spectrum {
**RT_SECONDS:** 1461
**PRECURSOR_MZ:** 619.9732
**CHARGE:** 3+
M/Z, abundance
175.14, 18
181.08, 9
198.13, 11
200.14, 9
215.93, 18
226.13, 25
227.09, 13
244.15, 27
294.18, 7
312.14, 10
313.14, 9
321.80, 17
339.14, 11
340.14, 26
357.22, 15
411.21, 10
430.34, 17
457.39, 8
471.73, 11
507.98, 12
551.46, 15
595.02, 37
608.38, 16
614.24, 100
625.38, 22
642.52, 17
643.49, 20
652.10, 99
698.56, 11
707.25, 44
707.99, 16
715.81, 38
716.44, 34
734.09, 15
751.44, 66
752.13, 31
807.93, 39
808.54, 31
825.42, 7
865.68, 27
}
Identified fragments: y1+ +R 175.14, y3+ +RV 430.34, y3++ 215.93, y5+ +PD 642.52, y5++ 321.80, y8++ +AAE 457.39, y9++ +T 507.98, y10++ +S 551.46, y11++ +S 595.02, y12++ +N 652.10, y13++ +Q 715.81, y14++ +A 751.44, y15++ +L 807.93, y16++ +D 865.68, b2+ +QD 244.15, b3+ +L 357.22, y5-NH3+ 625.38, y7-NH3+ 825.42, b2-H2O+ 226.13, b3-NH3+ 340.14, b4-NH3+ 411.21, b3-H2O+ or y9+++ 339.14, precursor-H2O+++ 614.24
Possible sequences:
1. QDLAQNSSTAAEPDRVR, near certain, 99%
Theoretical neutral mass: 1856.8977 Da | Precursor mass error: +0.1 ppm | Matched intensity: 69% | Bond coverage: 12 of 16 | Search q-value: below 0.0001 | Taxon: Mycolicibacterium smegmatis | Neutral mass: 1856.898 Da | Stretches of unproven order: A10-E12, P13-D14, R15-V16

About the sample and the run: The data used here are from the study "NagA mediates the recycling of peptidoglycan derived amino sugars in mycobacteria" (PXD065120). Biological source: Mycolicibacterium smegmatis. Whole-cell proteomics of Mycobacterium smegmatis wild type and a nagA deletion mutant grown in 7H9 medium to mid-exponential phase. The study asks how loss of the GlcNAc-6-P deacetylase NagA changes cell wall related protein abundance. Experimental condition: material: whole cells; medium: Middlebrook 7H9; time: mid-exponential phase (OD600 0.8); genotype: wild type. Proteins were digested with trypsin. Spectra were acquired on Orbitrap Fusion. Fragments were measured at unit resolution, so match them within 0.5 m/z.